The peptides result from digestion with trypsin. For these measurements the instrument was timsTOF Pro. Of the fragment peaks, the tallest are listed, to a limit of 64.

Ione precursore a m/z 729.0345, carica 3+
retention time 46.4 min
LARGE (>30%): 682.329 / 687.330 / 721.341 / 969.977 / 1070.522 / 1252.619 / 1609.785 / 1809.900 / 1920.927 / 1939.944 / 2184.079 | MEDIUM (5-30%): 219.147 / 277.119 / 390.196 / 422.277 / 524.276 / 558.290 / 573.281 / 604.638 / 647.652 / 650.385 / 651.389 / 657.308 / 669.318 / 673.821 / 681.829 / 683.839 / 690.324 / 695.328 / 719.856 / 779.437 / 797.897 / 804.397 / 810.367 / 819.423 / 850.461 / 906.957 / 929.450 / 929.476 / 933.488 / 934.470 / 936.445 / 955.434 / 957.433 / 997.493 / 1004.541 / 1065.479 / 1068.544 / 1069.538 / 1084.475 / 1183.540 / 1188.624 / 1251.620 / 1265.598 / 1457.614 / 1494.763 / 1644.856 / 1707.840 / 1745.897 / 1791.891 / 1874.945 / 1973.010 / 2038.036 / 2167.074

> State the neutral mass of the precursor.
First m/z − 1.00728, then × 3: 2184.082 Da.

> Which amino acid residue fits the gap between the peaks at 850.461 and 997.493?
The gap is 147.032, which matches methionine (M) with oxidation, residue mass 147.035.

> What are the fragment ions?
219.15 a2; 422.28 y3; 558.29 b5-H2O; 650.39 y5; 683.84 y12^2; 695.33 b13-NH3^2; 779.44 y6; 819.42 b7; 850.46 y7; 969.98 y17^2; 997.49 y8; 1004.54 y9-CH4SO; 1068.54 y9; 1188.62 y11-CH4SO; 1252.62 y11; 1494.76 y13; 1609.79 y14; 1644.86 y15-CH4SO; 1745.90 y16-CH4SO; 1791.89 y16-H2O; 1809.90 y16; 1874.95 y17-CH4SO; 1920.93 y17-H2O; 2038.04 y18

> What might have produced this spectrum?
FVETVDKNPSAM(ox)AELDKFK
How sure: very high, 99%
Not ruled out: none found

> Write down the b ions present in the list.
b7.

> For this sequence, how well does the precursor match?
Since the calculated m/z is 729.0330, the error works out to +2.0 ppm.

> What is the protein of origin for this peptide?
Multiple inositol polyphosphate phosphatase 1 (LOC115193758, A0A673ZKG2, Salmo trutta), residues 216 to 234.

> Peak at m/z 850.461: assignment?
At m/z 850.461: y7, corresponding to the last 7 residues (AELDKFK), charge 1+.